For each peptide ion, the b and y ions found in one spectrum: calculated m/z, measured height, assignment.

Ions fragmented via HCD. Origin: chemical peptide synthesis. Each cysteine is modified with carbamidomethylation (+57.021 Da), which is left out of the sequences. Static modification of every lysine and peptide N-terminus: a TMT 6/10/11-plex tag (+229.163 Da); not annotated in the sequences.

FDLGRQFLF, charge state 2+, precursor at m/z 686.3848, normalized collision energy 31
{166.086, 13%} [y1],{279.170, 7%} [y2],{377.239, 13%} [b1],{409.740, 20%} [b5++],{473.769, 20%} [b6++],{492.266, 87%} [b2],{547.303, 27%} [b7++],{605.350, 20%} [b3],
{662.371, 13%} [b4],{767.420, 13%} [y6],{880.504, 100%} [y7],{995.531, 27%} [y8]

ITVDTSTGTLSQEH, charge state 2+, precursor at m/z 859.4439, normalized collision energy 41
{156.077, 100%} [y1],{285.119, 9%} [y2],{343.254, 31%} [b1],{444.302, 28%} [b2],{500.210, 7%} [y4],{543.370, 17%} [b3],{658.397, 56%} [b4],{759.445, 15%} [b5],
{846.477, 11%} [b6],{947.525, 5%} [b7],{1004.546, 9%} [b8],{1105.594, 5%} [b9]

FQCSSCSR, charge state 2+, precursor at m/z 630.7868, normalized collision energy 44
{175.119, 100%} [y1],{262.151, 28%} [y2],{377.239, 80%} [b1],{422.182, 11%} [y3],{505.297, 93%} [b2],{509.214, 31%} [y4],{596.246, 32%} [y5],{665.328, 54%} [b3],
{752.360, 46%} [b4],{756.276, 32%} [y6],{839.392, 49%} [b5],{884.335, 50%} [y7],{999.423, 13%} [b6]

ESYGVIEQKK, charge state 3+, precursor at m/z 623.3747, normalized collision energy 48
{359.213, 90%} [b1],{367.270, 2%} [y2++],{376.276, 64%} [y1],{431.300, 7%} [y3++],{446.245, 60%} [b2],{495.821, 3%} [y4++],{552.363, 5%} [y5++],{609.308, 31%} [b3],
{630.408, 2%} [y7++],{666.330, 100%} [b4],{733.534, 7%} [y2],{765.398, 49%} [b5],{861.592, 3%} [y3],{878.482, 13%} [b6],{990.635, 4%} [y4],{1007.525, 9%} [b7],
{1103.719, 5%} [y5],{1135.583, 3%} [b8]